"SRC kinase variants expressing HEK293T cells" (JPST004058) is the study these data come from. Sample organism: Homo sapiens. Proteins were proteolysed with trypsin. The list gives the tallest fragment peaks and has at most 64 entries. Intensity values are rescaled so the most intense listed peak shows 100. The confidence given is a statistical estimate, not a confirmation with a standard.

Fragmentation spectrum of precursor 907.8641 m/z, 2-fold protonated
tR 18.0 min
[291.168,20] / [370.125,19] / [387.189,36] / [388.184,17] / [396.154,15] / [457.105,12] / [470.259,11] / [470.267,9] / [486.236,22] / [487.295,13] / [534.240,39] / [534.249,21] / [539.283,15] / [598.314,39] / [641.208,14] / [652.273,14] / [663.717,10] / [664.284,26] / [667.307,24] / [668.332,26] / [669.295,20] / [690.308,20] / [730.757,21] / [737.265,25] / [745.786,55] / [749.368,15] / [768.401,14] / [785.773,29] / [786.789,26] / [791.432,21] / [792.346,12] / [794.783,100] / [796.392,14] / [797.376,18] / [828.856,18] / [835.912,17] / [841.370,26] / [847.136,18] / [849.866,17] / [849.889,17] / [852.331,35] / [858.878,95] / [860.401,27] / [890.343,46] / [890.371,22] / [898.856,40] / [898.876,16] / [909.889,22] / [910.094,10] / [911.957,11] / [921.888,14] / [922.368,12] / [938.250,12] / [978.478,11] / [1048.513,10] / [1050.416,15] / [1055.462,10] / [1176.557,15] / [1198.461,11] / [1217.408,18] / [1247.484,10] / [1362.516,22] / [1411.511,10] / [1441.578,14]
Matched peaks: [(387.189, "y3-H2O"), (470.259, "b4"), (534.240, "y4"), (598.314, "b5"), (730.757, "y11²⁺"), (745.786, "y12-H3PO4²⁺"), (785.773, "y12-H2O²⁺"), (794.783, "y12²⁺"), (796.392, "b7-H3PO4"), (858.878, "precursor-H3PO4²⁺"), (898.856, "precursor-H2O²⁺"), (1050.416, "y8"), (1217.408, "y9"), (1247.484, "y10-H3PO4"), (1362.516, "y11-H3PO4"), (1441.578, "b12-H3PO4")]
Proposed peptides:
- LIQDQS(ph)EEEEEEEK: confident, 99%
PTMs: phosphorylation on S6 | Molecular formula: C70H112N17O37P | Precursor error: -0.3 ppm | Intensity explained: 39% | Backbone bonds with an ion: 6 of 13 | Species: Homo sapiens